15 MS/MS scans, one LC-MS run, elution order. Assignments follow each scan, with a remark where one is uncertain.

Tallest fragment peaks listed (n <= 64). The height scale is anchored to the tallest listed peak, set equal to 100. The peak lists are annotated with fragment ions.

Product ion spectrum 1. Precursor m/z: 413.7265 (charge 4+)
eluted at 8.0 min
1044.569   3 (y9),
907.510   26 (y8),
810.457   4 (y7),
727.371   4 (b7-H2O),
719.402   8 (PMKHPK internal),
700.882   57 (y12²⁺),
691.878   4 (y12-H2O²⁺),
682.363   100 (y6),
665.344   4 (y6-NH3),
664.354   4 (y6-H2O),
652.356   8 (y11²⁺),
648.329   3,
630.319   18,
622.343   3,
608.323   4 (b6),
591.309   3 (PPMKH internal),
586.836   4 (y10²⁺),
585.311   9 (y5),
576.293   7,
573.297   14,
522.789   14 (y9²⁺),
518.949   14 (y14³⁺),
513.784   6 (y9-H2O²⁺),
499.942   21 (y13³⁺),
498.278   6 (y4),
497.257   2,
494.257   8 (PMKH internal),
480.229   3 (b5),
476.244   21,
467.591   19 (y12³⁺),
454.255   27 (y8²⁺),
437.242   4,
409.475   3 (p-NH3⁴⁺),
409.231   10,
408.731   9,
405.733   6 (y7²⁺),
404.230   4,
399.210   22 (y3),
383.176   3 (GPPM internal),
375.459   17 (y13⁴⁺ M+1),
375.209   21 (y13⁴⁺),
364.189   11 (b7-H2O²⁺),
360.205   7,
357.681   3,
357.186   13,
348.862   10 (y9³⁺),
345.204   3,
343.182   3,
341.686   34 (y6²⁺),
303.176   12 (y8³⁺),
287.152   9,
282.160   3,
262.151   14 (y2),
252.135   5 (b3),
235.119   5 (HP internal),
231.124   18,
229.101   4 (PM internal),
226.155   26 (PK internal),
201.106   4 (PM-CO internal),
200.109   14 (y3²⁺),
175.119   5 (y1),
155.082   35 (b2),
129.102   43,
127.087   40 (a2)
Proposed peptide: PGPPMKHPKPSVHSR
Estimated probability: 99%
Elemental formula: C73H118N24O18S | Peptide ends: one end was not made by the enzyme

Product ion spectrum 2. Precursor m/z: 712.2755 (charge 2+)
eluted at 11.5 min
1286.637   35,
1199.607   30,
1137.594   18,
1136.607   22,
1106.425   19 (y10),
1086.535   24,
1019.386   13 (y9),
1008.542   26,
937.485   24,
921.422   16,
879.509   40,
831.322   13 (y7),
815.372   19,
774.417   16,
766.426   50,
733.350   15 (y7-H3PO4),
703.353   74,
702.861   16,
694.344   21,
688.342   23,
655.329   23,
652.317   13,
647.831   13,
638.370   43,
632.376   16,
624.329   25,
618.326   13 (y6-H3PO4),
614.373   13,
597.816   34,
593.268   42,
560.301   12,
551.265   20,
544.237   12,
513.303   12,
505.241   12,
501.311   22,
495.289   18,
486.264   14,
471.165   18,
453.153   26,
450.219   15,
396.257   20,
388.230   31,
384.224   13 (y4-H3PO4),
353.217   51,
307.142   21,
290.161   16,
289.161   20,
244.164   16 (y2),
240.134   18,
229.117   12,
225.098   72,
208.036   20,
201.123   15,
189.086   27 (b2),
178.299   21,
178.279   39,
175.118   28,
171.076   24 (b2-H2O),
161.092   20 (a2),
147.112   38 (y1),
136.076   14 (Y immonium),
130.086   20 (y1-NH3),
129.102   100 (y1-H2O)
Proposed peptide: TSESGMDYAAS(+79.97)PK
Estimated probability: 85%
Elemental formula: C55H87N14O26PS

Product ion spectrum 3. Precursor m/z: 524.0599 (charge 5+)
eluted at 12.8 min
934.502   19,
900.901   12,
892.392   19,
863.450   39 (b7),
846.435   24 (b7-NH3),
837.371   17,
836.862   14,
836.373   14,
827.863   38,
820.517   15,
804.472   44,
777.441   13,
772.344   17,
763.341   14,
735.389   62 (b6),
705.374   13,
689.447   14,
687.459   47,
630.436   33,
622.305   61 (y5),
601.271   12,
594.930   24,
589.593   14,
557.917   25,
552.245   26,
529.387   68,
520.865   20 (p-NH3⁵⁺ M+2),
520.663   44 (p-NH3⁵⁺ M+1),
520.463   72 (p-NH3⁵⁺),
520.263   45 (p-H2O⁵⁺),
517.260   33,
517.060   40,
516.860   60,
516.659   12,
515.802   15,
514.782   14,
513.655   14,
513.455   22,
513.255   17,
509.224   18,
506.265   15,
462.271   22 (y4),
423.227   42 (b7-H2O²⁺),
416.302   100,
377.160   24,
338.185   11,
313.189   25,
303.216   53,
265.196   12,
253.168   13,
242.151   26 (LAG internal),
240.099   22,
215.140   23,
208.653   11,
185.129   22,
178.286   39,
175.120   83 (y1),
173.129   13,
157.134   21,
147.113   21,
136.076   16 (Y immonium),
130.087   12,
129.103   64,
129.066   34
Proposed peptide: KC(+57.02)LAVYQPEEATNFTLAGC(+57.02)VSTR picked at isotope +1
Estimated probability: 60%

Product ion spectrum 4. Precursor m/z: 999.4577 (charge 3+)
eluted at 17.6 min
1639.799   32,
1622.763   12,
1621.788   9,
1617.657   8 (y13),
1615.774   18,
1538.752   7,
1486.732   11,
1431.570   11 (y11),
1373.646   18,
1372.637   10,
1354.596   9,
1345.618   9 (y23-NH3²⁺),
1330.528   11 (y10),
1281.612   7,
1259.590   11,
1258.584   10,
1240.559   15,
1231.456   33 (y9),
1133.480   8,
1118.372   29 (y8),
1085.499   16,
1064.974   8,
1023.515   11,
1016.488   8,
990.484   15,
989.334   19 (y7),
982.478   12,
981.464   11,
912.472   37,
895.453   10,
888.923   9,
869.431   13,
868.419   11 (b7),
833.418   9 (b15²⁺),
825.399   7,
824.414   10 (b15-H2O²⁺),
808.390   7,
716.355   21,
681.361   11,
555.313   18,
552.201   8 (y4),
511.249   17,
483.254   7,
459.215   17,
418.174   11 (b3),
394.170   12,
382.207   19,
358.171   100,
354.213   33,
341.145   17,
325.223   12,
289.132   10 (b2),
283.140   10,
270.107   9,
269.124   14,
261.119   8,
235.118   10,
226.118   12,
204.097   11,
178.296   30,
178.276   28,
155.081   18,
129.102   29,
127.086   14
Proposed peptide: C(+57.02)KEVTLHKDGPLGETVLEC(+57.02)YNC(+57.02)GC(+57.02)R picked at isotope +1
Estimated probability: 90%
Elemental formula: C123H199N37O42S4

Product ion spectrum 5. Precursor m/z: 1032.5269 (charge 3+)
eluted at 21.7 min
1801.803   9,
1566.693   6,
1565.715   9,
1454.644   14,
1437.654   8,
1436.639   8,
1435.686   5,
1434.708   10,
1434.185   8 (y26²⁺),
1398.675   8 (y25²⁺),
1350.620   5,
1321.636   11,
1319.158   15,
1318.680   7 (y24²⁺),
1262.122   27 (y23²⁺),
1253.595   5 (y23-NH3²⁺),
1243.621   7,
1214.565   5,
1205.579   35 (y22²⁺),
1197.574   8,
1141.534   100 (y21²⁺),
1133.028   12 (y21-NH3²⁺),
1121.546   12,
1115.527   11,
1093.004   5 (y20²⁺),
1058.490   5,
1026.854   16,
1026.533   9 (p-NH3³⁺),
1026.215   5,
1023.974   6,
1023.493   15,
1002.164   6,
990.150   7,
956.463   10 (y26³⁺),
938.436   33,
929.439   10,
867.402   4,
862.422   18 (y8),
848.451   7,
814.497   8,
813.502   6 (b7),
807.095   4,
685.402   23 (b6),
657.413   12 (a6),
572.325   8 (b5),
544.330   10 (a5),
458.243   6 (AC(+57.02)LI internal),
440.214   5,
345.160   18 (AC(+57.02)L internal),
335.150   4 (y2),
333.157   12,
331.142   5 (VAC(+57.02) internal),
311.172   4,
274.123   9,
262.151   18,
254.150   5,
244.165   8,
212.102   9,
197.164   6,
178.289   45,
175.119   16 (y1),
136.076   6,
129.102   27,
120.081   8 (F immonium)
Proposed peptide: KVAC(+57.02)LIKPSVSISFNGERMDIQAGSAC(+57.02)R picked at isotope +1
Estimated probability: 90%
Elemental formula: C130H220N40O41S3

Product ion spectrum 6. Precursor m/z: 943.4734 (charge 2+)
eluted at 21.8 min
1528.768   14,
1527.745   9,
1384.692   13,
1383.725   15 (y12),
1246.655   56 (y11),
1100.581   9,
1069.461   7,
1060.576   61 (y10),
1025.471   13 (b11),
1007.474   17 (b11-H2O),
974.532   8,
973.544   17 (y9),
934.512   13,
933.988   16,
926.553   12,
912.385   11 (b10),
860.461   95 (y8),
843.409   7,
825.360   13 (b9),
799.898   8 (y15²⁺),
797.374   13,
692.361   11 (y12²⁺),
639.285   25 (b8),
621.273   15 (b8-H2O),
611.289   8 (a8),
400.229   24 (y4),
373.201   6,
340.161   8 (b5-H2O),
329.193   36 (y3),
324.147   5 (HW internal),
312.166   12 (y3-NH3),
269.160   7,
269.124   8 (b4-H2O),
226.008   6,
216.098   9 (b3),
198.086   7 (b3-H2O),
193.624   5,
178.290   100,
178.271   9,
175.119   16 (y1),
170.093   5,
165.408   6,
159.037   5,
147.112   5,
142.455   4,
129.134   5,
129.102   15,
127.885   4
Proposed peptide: GGTAAGSHWSLPYSLAPGR picked at isotope +1
Estimated probability: 99%
Elemental formula: C84H125N25O25

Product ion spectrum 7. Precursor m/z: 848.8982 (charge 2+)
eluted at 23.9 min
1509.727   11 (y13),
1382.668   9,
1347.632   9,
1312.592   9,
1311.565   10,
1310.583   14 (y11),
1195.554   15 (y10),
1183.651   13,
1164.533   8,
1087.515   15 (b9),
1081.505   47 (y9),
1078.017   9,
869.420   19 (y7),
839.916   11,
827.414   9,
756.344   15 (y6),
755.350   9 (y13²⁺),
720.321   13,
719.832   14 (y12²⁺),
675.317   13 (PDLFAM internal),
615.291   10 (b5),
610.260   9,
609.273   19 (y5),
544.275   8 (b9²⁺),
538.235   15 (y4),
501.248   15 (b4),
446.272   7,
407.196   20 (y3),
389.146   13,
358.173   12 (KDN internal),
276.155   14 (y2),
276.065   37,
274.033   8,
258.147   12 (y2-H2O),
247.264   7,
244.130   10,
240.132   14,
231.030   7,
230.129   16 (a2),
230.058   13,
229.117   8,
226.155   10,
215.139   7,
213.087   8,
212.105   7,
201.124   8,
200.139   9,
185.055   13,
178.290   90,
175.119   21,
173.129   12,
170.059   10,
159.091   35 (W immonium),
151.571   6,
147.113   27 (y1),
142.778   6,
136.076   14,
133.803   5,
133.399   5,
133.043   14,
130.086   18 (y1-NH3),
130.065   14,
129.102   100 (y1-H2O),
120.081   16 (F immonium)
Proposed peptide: WAKDNPDLFAMMEK picked at isotope +1
Estimated probability: 99%
Elemental formula: C76H114N18O22S2

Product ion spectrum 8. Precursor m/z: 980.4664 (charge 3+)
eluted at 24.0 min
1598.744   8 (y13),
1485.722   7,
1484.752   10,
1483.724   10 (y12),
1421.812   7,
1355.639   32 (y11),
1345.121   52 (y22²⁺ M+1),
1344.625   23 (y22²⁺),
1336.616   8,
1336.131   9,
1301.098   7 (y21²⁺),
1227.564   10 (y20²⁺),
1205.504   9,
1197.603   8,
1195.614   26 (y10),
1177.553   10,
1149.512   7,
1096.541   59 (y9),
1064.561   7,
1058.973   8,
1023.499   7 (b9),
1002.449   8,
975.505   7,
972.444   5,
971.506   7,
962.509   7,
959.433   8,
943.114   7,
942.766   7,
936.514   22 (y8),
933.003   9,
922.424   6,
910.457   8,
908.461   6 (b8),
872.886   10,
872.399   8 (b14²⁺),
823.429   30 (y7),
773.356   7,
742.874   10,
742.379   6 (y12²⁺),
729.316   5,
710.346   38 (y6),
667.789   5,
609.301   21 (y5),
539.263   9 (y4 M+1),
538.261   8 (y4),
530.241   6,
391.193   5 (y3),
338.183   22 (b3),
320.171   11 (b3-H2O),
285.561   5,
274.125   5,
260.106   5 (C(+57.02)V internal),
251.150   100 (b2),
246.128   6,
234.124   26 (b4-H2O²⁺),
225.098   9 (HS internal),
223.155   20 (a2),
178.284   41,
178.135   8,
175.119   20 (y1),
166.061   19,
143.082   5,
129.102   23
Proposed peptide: LHSFTGHKDWMDKC(+57.02)VC(+57.02)LLTAFSER picked at isotope +1
Estimated probability: 99%
Elemental formula: C129H196N36O37S3

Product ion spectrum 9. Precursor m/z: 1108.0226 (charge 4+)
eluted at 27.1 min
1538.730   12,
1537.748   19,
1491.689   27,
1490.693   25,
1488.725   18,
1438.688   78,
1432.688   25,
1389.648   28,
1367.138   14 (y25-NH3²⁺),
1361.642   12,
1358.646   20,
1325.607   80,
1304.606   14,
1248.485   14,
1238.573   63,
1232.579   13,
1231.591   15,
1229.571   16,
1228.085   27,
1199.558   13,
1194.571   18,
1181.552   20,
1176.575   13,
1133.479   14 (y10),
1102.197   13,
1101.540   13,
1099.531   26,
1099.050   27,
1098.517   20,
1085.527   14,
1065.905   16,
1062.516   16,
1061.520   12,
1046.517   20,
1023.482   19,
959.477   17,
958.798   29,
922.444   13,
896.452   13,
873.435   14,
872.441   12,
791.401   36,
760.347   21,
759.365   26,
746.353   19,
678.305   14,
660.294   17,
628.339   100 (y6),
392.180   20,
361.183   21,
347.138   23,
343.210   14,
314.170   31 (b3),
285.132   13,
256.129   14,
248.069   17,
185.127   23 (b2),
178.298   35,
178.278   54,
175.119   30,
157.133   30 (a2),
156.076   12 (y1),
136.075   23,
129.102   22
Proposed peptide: AIELFC(+57.02)VC(+57.02)TNEDPKDRPSAAHIVEALELDGQC(+57.02)C(+57.02)GLSSKH picked at isotope +2
Estimated probability: 60%

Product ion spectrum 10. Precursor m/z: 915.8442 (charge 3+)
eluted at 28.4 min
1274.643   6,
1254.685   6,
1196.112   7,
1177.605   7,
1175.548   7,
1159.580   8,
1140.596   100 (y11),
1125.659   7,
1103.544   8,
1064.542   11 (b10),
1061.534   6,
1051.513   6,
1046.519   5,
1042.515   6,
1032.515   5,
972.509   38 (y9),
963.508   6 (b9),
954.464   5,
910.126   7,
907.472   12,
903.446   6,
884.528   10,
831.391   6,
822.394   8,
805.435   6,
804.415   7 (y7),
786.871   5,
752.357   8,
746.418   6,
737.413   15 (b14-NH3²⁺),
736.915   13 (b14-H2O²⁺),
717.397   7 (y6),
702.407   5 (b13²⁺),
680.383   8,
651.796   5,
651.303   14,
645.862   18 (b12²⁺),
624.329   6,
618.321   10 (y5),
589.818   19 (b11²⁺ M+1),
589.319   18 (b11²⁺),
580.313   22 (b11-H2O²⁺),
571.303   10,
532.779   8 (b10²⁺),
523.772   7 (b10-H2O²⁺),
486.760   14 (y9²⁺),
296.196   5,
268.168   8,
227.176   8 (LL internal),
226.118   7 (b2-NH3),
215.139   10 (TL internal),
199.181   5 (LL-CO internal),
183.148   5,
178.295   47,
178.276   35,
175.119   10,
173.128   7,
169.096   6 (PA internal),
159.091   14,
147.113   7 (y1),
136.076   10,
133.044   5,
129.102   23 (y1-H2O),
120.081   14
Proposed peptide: NKHAAQELATLLLSLPAPASVQQQSK picked at isotope +2
Estimated probability: 90%
Elemental formula: C120H203N35O38

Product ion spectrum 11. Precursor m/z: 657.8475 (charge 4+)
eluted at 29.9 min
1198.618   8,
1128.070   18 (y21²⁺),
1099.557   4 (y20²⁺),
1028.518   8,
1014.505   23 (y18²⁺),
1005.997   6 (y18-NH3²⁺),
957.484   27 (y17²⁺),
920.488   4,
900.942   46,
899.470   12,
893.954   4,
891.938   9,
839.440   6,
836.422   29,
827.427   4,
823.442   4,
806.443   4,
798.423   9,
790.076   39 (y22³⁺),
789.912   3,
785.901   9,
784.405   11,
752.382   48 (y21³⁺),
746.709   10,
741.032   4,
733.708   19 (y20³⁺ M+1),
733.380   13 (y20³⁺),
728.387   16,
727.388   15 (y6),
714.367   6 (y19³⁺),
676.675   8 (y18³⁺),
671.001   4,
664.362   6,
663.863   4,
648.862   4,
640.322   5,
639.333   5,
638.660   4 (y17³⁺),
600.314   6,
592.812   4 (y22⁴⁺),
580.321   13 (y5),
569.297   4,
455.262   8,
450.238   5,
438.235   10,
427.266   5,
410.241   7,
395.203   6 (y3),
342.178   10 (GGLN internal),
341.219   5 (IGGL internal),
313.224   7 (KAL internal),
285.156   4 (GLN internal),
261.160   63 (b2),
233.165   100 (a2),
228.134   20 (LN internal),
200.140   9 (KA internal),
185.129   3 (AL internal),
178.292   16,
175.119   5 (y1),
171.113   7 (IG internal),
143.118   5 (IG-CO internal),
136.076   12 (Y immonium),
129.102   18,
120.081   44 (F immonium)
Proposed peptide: LFIGGLNTETN(+0.98)EKALEAVFGKYGR
Estimated probability: 70%
Alternative assignments: LFIGGLN(+0.98)TETNEKALEAVFGKYGR [5%]
Too few site-determining ions to place the modification firmly.

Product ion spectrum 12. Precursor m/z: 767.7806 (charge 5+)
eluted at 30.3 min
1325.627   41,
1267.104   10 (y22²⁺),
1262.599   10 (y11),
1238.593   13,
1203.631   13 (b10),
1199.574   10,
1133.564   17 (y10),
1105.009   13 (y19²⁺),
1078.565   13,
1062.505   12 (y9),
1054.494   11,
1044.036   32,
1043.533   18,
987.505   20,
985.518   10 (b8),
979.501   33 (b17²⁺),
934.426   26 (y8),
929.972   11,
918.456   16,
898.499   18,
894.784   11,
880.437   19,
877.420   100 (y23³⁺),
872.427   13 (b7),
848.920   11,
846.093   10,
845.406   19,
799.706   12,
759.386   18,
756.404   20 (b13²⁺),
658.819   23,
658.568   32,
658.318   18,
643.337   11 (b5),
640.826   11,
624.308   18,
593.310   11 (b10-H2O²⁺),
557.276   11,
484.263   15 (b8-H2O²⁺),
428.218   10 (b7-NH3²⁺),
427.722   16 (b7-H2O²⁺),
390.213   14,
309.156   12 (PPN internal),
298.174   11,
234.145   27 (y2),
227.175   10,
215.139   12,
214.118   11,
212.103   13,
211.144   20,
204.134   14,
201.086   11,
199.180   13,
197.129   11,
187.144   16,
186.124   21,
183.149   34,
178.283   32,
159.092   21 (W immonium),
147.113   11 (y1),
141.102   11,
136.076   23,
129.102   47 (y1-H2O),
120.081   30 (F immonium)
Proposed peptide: HKFMVQTIFAPPNISDMEAVWKEAKPDELMDSK picked at isotope +2
Estimated probability: 90%
Elemental formula: C172H266N42O51S3

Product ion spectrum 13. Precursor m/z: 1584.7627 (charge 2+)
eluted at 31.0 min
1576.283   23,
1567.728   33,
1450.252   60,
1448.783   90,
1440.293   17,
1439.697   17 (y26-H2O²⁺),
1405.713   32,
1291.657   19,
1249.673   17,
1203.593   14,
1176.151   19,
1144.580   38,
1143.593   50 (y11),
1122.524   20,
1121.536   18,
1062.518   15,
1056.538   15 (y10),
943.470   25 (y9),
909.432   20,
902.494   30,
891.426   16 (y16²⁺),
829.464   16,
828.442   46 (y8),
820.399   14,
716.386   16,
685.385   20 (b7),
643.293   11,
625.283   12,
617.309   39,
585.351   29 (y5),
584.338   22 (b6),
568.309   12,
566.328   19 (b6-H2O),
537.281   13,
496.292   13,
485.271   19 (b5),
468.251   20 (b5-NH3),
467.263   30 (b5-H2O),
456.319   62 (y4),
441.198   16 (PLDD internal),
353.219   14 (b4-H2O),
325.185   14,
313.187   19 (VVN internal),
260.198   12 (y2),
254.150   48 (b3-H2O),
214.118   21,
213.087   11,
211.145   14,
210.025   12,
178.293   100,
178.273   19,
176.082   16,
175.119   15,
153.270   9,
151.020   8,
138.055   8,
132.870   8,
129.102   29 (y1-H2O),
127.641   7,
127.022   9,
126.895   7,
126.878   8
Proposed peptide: ATVVNVTSEC(+57.02)PLDDVYNFSLN(+0.98)GADEPVIK picked at isotope +1
Estimated probability: 90%
Elemental formula: C138H215N33O50S

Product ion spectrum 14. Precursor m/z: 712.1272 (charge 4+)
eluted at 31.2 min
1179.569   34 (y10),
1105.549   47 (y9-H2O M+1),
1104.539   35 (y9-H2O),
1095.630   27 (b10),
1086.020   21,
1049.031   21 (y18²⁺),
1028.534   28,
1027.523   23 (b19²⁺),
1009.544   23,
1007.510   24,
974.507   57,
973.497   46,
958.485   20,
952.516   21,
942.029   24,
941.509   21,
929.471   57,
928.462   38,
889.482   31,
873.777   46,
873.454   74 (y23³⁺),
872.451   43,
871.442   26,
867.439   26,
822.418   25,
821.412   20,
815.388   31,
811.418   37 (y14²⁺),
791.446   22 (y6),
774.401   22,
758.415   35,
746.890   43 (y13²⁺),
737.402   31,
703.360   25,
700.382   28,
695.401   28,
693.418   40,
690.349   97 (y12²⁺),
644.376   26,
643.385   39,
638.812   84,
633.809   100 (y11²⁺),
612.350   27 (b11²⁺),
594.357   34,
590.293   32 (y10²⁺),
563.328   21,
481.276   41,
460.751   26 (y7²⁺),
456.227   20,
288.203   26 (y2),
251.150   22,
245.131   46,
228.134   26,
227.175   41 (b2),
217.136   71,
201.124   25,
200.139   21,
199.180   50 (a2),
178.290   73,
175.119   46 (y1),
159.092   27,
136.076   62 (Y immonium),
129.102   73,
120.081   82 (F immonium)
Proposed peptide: ILSPSHLSFIQELLSGSDESYRPLR picked at isotope +1
Estimated probability: 99%
Elemental formula: C127H202N34O40

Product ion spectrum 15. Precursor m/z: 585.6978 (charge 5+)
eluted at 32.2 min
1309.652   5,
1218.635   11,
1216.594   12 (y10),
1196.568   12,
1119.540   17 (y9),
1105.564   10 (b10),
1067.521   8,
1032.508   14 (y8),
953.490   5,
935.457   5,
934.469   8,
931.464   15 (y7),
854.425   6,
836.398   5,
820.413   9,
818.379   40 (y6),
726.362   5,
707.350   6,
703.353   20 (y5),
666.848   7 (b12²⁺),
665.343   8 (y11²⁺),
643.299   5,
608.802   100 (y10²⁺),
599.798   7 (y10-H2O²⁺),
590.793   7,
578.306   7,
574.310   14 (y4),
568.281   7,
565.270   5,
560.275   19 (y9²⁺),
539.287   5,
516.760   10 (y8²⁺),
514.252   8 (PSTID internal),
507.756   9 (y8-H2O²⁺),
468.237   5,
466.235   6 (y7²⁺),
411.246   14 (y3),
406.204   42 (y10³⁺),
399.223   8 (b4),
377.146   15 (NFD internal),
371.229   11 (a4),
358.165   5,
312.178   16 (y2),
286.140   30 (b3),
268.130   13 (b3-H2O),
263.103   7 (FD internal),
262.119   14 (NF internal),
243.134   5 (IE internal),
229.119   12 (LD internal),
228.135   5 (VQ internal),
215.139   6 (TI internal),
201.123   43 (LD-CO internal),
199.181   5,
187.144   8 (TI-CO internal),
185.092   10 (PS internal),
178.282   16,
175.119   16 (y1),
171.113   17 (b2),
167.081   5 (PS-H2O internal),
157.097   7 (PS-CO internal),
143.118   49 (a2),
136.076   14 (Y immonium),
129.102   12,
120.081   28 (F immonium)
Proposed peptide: GLDIENVQHVINFDLPSTIDEYVHR picked at isotope +1
Estimated probability: 99%
Elemental formula: C130H199N35O42

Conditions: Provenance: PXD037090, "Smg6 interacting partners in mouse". The biological material was derived from Mus musculus. Adult mouse testis lysate in nondenaturing buffer; IP with anti-SMG6, anti-SMG7 or rabbit IgG on Dynabeads Protein G; washed; nanoLC (C18, 30 min gradient) Orbitrap MS with HCD data-dependent acquisition. The sample: material: chromatoid body from testis; genotype: control (Smg6 floxed, Ngn3-Cre negative); extract: DDX4 immunoprecipitation (chromatoid body isolation). The proteins were cleaved with trypsin. Setup: LTQ Orbitrap Elite, HCD.